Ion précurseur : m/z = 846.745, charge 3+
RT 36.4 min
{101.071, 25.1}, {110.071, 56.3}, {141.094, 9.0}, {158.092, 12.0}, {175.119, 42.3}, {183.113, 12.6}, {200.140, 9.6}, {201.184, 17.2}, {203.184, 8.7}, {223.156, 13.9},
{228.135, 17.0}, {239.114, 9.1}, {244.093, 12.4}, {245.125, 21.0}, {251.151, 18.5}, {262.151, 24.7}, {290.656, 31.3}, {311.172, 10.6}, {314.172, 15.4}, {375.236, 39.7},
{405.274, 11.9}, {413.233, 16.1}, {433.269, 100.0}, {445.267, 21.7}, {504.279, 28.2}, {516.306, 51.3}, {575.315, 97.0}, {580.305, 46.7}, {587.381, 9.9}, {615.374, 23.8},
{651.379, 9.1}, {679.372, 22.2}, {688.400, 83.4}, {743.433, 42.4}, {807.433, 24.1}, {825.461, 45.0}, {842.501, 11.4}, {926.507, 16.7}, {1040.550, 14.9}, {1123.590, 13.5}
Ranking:
  [+304.2054]-QM[+15.9949]VQVSDQDM[+15.9949]NTHLAEISR	99%
Modified residues: an iTRAQ 8-plex tag on the N-terminus, oxidation on M2 and oxidation on M10 | Formula: C96[13C]7H172N31[15N]O38S2 | Intensity explained: 89% | Bonds covered: 13 of 18 | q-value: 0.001 | Protein: Plexin-B2 (Plxnb2, A6K7K6) | Order taken from the database: V5-M10
Peak annotations: 433.269 (b(1)), 575.315 (y(5)), 688.400 (y(6)), 110.071 (imm H), 516.306 (b(2)-64), 580.305 (b(2)), 825.461 (y(7)), 743.433 (b(4)-64), 175.119 (y(1)), 375.236 (y(3)), 504.279 (y(4)), 101.071 (imm Q), 262.151 (y(2)), 807.433 (b(4)), 615.374 (b(3)-64), 679.372 (b(3)), 245.125 (y(2)-17), 251.151 (internal-HL), 228.135 (internal-VQ), 926.507 (y(8)), 413.233 (y(7)(2+)), 314.172 (internal-LAE), 1040.550 (y(9)), 223.156 (internal-HL-28), 1123.590 (y(10)-64), 244.093 (internal-DQ), 158.092 (y(1)-17), 405.274 (a(1)), 842.501 (b(5)-64), 200.140 (internal-VQ-28), 651.379 (a(3)), 239.114 (internal-TH)

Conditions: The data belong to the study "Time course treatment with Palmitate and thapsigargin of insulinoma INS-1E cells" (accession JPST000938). Sample source (organism): Rattus rattus. Cleavage enzyme: trypsin. For these measurements the instrument was LTQ Orbitrap Velos and fragmentation was done by HCD.